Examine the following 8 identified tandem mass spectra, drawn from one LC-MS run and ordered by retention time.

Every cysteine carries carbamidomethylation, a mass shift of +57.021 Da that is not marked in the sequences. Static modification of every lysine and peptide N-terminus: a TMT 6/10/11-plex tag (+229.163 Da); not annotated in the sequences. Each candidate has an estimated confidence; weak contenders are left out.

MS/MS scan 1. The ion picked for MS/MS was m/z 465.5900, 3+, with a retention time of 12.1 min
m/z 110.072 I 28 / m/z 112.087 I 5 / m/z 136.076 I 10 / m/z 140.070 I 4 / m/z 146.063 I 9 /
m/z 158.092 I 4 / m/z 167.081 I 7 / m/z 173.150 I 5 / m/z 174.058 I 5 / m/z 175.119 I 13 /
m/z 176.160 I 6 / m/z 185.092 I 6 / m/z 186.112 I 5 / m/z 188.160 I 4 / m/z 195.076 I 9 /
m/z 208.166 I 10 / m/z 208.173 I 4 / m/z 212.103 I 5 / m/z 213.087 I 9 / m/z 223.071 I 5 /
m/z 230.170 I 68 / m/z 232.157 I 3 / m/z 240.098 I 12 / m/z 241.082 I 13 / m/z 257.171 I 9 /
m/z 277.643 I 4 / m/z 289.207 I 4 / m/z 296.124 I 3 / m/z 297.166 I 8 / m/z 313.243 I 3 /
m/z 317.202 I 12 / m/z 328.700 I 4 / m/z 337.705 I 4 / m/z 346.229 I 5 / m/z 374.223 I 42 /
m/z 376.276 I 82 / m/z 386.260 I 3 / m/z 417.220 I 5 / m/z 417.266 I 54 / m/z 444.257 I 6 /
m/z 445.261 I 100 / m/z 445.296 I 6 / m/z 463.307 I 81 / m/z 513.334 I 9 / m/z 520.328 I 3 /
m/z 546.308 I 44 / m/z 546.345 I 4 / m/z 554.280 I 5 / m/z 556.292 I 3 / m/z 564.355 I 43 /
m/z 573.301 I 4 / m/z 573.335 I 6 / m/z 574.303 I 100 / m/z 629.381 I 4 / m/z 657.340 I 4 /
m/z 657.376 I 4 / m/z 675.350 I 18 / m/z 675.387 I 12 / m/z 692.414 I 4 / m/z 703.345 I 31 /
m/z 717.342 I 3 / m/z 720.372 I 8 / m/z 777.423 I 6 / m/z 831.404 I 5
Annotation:
  376.276 y(1) +K
  463.307 y(2) +S
  232.157 y(2)(2+)
  564.355 y(3) +T
  692.414 y(4) +Q
  317.202 b(1) +S
  374.223 b(2) +G
  445.261 b(3) +A
  574.303 b(4) +E
  703.345 b(5) +E
  831.404 b(6) +Q
  445.296 y(2)-18
  546.345 y(3)-18
  675.387 y(4)-17
  337.705 y(4)-18(2+)
  556.292 b(4)-18
  289.207 a(1)
  346.229 a(2)
  417.266 a(3)
  546.308 a(4)
  675.350 a(5)
  230.170 cleaved tag
Call: SGAEEQTSK (99%)
Mass error: +1.9 ppm
Taxon: Homo sapiens
Residues the ladder does not order: none

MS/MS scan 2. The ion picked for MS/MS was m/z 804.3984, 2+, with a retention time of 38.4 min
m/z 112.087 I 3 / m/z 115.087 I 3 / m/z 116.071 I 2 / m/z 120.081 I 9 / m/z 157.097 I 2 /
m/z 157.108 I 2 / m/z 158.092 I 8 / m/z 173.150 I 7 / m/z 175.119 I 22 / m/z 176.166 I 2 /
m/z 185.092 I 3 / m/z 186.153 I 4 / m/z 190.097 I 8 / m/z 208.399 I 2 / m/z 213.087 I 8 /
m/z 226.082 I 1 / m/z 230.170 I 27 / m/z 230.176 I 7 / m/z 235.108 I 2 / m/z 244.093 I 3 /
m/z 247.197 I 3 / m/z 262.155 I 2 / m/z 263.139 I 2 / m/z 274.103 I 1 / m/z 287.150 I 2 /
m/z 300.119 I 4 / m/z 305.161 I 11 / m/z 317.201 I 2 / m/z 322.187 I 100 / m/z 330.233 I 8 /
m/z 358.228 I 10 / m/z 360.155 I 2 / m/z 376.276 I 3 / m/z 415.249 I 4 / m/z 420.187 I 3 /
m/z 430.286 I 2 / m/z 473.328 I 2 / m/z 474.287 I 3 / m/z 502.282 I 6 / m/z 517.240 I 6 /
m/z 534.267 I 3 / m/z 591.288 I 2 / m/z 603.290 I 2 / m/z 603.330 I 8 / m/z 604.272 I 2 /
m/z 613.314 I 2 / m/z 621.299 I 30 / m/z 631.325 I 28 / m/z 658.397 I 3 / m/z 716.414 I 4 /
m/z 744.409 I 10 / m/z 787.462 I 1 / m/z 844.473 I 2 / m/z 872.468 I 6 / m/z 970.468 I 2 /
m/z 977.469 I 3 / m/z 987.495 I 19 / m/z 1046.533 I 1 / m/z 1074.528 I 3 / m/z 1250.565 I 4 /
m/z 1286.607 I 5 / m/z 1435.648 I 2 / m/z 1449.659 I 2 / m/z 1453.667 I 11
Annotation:
  175.119 y(1) +R
  322.187 y(2) +F
  534.267 y(4) +PD
  621.299 y(5) +S
  977.469 y(8) +IQD
  1250.565 y(11) +GSE
  358.228 b(1) +Q
  415.249 b(2) +G
  502.282 b(3) +S
  631.325 b(4) +E
  744.409 b(5) +I
  872.468 b(6) +Q
  987.495 b(7) +D
  1074.528 b(8) +S
  1286.607 b(10) +PD
  157.108 y(1)-18
  158.092 y(1)-17
  305.161 y(2)-17
  420.187 y(3)-17
  517.240 y(4)-17
  603.290 y(5)-18
  604.272 y(5)-17
  360.155 y(6)-17(2+)
  613.314 b(4)-18
  970.468 b(7)-17
  330.233 a(1)
  474.287 a(3)
  603.330 a(4)
  716.414 a(5)
  844.473 a(6)
  1046.533 a(8)
  157.097 internal-SP-28
  185.092 internal-SP
  213.087 internal-PD
  244.093 internal-QD
  274.103 internal-GSE
  300.119 internal-DSP
  112.087 Imm-R-17
  120.081 Imm-F
  230.170 cleaved tag
Call: QGSEIQDSPDFR (99%)
Mass error: +2.0 ppm
Taxon: Homo sapiens
Residues the ladder does not order: P9-D10

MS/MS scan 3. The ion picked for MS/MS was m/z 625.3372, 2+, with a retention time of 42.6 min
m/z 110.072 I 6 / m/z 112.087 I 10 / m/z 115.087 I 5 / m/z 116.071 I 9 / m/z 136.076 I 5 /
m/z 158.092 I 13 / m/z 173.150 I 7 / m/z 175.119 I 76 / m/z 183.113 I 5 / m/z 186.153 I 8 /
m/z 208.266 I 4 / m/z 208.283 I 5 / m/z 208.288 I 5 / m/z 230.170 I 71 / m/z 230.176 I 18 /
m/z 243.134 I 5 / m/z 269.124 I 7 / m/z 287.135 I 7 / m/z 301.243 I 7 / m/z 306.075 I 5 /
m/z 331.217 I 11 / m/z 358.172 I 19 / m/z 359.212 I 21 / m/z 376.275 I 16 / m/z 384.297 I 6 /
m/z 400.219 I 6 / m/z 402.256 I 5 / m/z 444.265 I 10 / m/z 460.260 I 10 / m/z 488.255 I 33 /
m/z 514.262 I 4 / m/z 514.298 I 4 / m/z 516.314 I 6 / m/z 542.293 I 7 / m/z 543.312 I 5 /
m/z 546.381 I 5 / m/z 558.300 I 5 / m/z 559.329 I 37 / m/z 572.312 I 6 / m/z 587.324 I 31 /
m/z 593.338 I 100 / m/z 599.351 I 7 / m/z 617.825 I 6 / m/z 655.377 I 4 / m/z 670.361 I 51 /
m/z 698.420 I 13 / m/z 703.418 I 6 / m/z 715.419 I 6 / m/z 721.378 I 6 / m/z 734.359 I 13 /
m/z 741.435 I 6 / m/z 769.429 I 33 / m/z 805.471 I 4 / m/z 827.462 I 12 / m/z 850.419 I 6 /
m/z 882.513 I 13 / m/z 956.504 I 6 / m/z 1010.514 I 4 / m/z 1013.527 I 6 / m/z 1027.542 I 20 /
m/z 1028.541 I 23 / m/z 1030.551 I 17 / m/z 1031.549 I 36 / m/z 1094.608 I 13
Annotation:
  175.119 y(1) +R
  516.314 y(4) +VLE
  359.212 b(1) +E
  488.255 b(2) +E
  587.324 b(3) +V
  734.359 b(4) +M[Oxidation]
  158.092 y(1)-17
  287.135 y(2)-17
  400.219 y(3)-17
  599.351 y(5)-64
  698.420 y(6)-64
  827.462 y(7)-64
  670.361 b(4)-64
  769.429 b(5)-64
  882.513 b(6)-64
  331.217 a(1)
  460.260 a(2)
  559.329 a(3)
  593.338 precursor-64(2+)
  112.087 Imm-R-17
  230.170 cleaved tag
Call: EEVM[Oxidation]VLER (99%)
Mass error: +0.9 ppm
Taxon: Homo sapiens
Residues the ladder does not order: V5-E7

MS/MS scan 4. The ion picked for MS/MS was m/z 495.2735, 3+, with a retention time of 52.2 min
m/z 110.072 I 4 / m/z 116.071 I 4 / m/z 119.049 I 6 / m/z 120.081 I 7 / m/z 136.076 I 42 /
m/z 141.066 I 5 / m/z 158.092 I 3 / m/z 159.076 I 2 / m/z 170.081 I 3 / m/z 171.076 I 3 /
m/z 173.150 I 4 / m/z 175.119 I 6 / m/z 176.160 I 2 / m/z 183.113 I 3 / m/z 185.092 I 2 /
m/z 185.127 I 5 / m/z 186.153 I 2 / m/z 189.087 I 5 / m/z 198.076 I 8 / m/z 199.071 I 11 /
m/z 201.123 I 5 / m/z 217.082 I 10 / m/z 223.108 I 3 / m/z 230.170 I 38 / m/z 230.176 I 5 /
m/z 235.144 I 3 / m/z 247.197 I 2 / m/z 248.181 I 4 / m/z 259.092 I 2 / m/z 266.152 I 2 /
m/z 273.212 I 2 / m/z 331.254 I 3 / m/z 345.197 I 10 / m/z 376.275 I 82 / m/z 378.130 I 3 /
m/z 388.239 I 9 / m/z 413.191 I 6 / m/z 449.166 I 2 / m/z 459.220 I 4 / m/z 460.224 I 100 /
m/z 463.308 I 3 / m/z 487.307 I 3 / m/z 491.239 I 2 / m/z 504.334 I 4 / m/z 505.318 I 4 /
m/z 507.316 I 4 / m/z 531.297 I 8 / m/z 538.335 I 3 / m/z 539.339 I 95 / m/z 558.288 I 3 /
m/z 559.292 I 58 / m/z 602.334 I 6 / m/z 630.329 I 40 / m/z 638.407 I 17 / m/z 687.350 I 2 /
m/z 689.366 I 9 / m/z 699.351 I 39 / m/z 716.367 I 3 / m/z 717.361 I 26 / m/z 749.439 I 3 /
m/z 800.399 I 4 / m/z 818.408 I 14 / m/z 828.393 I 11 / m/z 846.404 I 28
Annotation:
  376.275 y(1) +K
  539.339 y(2) +Y
  638.407 y(3) +V
  345.197 b(1) +D
  460.224 b(2) +D
  559.292 b(3) +V
  630.329 b(4) +A
  717.361 b(5) +S
  846.404 b(6) +E
  749.439 y(4)-18
  699.351 b(5)-18
  828.393 b(6)-18
  531.297 a(3)
  602.334 a(4)
  689.366 a(5)
  818.408 a(6)
  141.066 internal-AS-18
  159.076 internal-AS
  189.087 internal-SE-28
  199.071 internal-SE-18
  217.082 internal-SE
  136.076 Imm-Y
  230.170 cleaved tag
Call: DDVASEVYK (99%)
Mass error: +1.0 ppm
Taxon: Homo sapiens
Residues the ladder does not order: none

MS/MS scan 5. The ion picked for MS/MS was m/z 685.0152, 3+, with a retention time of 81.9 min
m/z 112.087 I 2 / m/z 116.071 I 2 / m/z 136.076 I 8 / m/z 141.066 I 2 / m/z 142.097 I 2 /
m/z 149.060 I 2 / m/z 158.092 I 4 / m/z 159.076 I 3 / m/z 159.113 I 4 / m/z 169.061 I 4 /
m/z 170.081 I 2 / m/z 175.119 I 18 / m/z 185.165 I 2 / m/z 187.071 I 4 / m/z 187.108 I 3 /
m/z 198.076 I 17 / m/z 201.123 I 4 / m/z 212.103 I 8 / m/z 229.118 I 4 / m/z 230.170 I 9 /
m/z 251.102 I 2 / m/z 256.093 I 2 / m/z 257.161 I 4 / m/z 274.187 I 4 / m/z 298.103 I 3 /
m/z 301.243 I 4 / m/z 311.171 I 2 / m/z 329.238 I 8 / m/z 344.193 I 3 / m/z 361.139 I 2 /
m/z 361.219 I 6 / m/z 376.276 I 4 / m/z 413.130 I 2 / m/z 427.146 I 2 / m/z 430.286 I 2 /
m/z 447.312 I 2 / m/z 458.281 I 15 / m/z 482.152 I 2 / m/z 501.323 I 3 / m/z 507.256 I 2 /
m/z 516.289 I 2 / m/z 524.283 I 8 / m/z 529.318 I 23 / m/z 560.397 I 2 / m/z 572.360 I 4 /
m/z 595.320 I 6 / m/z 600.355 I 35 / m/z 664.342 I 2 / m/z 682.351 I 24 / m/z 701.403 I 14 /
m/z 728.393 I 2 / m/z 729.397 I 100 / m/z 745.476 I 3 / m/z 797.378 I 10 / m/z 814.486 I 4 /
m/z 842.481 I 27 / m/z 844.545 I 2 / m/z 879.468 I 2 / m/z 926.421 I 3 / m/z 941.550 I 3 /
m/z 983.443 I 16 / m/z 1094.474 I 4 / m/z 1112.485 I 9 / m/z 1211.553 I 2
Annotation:
  175.119 y(1) +R
  274.187 y(2) +V
  361.219 y(3) +S
  524.283 y(4) +Y
  595.320 y(5) +A
  682.351 y(6) +S
  797.378 y(7) +D
  926.421 y(8) +E
  983.443 y(9) +G
  1112.485 y(10) +E
  1211.553 y(11) +V
  329.238 b(1) +V
  458.281 b(2) +E
  529.318 b(3) +A
  600.355 b(4) +A
  729.397 b(5) +E
  842.481 b(6) +I
  941.550 b(7) +V
  158.092 y(1)-17
  257.161 y(2)-17
  344.193 y(3)-17
  507.256 y(4)-17
  664.342 y(6)-18
  1094.474 y(10)-18
  301.243 a(1)
  430.286 a(2)
  501.323 a(3)
  572.360 a(4)
  701.403 a(5)
  814.486 a(6)
  141.066 internal-SA-18
  159.076 internal-SA
  159.113 internal-SV-28
  169.061 internal-EG-18
  187.071 internal-EG
  187.108 internal-SV
  201.123 internal-VE-28
  229.118 internal-VE
  251.102 internal-YS
  112.087 Imm-R-17
  136.076 Imm-Y
  230.170 cleaved tag
Call: VEAAEIVEGEDSAYSVR (99%)
Mass error: +1.1 ppm
Taxon: Homo sapiens
Residues the ladder does not order: none

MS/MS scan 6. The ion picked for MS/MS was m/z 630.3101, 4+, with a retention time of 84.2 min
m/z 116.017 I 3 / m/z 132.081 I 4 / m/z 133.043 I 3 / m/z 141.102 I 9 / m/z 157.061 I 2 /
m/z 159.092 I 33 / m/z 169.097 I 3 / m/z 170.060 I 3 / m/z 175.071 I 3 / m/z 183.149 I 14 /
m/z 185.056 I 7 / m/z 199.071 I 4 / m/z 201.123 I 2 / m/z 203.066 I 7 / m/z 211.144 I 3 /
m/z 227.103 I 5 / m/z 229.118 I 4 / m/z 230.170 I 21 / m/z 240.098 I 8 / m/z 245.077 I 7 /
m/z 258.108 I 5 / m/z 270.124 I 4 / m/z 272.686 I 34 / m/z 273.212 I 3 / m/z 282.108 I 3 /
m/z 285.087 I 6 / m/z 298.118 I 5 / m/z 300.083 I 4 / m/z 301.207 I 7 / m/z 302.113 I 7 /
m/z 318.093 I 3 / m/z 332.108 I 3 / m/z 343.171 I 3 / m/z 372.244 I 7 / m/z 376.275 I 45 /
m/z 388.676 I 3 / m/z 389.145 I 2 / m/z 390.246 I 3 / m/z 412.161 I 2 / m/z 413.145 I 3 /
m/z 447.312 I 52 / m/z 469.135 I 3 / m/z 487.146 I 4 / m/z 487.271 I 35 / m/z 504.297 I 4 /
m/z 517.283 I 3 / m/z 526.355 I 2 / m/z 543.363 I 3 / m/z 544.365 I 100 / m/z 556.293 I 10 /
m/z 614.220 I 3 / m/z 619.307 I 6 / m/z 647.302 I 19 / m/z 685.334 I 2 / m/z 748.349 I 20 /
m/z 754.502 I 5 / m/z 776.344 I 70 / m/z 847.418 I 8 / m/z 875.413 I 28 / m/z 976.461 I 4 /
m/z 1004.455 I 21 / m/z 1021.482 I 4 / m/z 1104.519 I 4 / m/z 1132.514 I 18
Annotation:
  376.275 y(1) +K
  447.312 y(2) +A
  544.365 y(3) +P
  272.686 y(3)(2+)
  754.502 y(5) +PI
  301.207 b(1) +A
  372.244 b(2) +A
  487.271 b(3) +D
  647.302 b(4) +C
  776.344 b(5) +E
  875.413 b(6) +V
  1004.455 b(7) +E
  1132.514 b(8) +Q
  526.355 y(3)-18
  273.212 a(1)
  619.307 a(4)
  748.349 a(5)
  847.418 a(6)
  976.461 a(7)
  1104.519 a(8)
  141.102 internal-PA-28
  169.097 internal-PA
  175.071 internal-DS-28
  183.149 internal-PI-28
  185.056 internal-DS-18
  201.123 internal-EV-28
  203.066 internal-DS
  211.144 internal-PI
  227.103 internal-EP
  229.118 internal-EV
  240.098 internal-EQ-18
  245.077 internal-DE
  258.108 internal-EQ
  300.083 internal-DSD-18
  302.113 internal-WD
  318.093 internal-DSD
  332.108 internal-SDE
  389.145 internal-CEV
  133.043 Imm-C(cam)
  159.092 Imm-W
  230.170 cleaved tag
Call: AADCEVEQWDSDEPIPAK (99%)
Mass error: +0.5 ppm
Taxon: Homo sapiens
Residues the ladder does not order: W9-E13, P14-I15

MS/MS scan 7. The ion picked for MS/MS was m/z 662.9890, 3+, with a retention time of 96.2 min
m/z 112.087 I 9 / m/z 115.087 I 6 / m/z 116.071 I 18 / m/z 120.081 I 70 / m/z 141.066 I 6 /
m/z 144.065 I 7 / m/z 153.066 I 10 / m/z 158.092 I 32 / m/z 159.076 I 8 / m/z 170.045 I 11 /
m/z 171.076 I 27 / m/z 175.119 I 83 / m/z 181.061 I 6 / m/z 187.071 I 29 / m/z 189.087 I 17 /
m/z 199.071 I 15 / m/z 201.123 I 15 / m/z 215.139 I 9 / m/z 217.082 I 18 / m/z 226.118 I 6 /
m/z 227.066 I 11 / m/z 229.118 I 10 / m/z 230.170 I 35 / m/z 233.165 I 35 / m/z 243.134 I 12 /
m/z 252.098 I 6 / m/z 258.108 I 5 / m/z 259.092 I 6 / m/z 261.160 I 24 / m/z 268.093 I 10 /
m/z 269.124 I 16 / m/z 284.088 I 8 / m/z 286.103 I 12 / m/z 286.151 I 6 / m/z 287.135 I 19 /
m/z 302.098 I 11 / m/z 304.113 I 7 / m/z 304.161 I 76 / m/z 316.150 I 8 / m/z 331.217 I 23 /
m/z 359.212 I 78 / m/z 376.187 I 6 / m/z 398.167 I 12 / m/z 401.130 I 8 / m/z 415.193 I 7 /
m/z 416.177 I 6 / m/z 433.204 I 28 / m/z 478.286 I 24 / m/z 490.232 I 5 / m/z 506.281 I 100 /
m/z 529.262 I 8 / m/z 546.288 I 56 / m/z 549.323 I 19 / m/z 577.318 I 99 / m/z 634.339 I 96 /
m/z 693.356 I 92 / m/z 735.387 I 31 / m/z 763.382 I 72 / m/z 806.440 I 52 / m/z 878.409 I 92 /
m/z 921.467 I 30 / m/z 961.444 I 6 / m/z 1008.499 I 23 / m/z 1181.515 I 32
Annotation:
  175.119 y(1) +R
  304.161 y(2) +E
  433.204 y(3) +E
  546.288 y(4) +L
  693.356 y(5) +F
  806.440 y(6) +L
  921.467 y(7) +D
  1008.499 y(8) +S
  359.212 b(1) +E
  506.281 b(2) +F
  577.318 b(3) +A
  634.339 b(4) +G
  763.382 b(5) +E
  878.409 b(6) +D
  1181.515 b(9) +TSD
  158.092 y(1)-17
  286.151 y(2)-18
  287.135 y(2)-17
  415.193 y(3)-18
  416.177 y(3)-17
  529.262 y(4)-17
  961.444 b(7)-18
  331.217 a(1)
  478.286 a(2)
  549.323 a(3)
  735.387 a(5)
  159.076 internal-GE-28
  171.076 internal-TS-18
  187.071 internal-GE
  189.087 internal-TS
  199.071 internal-DT-18
  201.123 internal-DL-28
  215.139 internal-LE-28
  217.082 internal-DT
  229.118 internal-DL
  233.165 internal-LF-28
  243.134 internal-LE
  258.108 internal-AGE
  259.092 internal-EE
  261.160 internal-LF
  284.088 internal-GED-18
  286.103 internal-DTS-18
  302.098 internal-GED
  304.113 internal-DTS
  316.150 internal-SDL
  376.187 internal-DLF
  112.087 Imm-R-17
  120.081 Imm-F
  230.170 cleaved tag
Call: EFAGEDTSDLFLEER (99%)
Mass error: +1.5 ppm
Taxon: Homo sapiens
Residues the ladder does not order: none

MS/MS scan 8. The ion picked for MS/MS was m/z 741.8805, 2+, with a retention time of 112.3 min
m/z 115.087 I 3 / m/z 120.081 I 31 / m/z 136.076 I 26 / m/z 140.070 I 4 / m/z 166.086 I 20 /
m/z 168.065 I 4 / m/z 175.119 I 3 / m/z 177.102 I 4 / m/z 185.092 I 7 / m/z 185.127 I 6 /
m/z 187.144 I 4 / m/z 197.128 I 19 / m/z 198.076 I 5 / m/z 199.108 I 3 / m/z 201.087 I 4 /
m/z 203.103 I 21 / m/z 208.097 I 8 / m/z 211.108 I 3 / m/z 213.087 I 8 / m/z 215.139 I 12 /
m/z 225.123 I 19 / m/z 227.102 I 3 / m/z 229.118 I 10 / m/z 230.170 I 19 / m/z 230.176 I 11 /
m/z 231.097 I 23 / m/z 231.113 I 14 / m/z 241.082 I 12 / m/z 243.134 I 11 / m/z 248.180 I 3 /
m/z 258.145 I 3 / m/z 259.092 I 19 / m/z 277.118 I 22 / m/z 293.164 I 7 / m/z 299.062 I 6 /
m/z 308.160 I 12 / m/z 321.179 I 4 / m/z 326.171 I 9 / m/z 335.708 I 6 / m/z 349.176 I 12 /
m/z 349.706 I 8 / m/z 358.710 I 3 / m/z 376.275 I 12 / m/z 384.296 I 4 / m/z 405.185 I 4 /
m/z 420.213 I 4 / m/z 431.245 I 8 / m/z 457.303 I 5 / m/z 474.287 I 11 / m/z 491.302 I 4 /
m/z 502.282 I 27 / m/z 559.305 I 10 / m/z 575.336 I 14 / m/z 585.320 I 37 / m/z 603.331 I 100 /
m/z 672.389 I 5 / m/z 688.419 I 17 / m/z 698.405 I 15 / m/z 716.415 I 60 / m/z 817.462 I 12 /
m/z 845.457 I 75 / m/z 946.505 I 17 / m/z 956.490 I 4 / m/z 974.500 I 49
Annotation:
  166.086 y(1) +F
  431.245 b(3) +SGG
  502.282 b(4) +A
  603.331 b(5) +T
  716.415 b(6) +I
  845.457 b(7) +E
  974.500 b(8) +E
  277.118 y(2)-18
  585.320 b(5)-18
  698.405 b(6)-18
  956.490 b(8)-18
  474.287 a(4)
  575.336 a(5)
  688.419 a(6)
  817.462 a(7)
  946.505 a(8)
  187.144 internal-TI-28
  197.128 internal-TI-18
  203.103 internal-TE-28
  213.087 internal-TE-18
  215.139 internal-TI
  225.123 internal-IE-18
  231.097 internal-TE
  241.082 internal-EE-18
  243.134 internal-IE
  259.092 internal-EE
  120.081 Imm-F
  230.170 cleaved tag
Call: SGGATIEELTEF (99%)
Mass error: +0.8 ppm
Taxon: Homo sapiens
Residues the ladder does not order: S1-G3, L9-E11

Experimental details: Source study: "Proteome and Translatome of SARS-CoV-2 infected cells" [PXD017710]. The analysed material came from Homo sapiens. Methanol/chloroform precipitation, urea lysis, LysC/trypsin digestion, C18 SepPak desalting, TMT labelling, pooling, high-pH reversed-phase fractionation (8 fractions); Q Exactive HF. Experimental condition: run type: fraction series; material: cells; fraction: 1. Digested with trypsin. Acquisition: HCD on Q Exactive HF.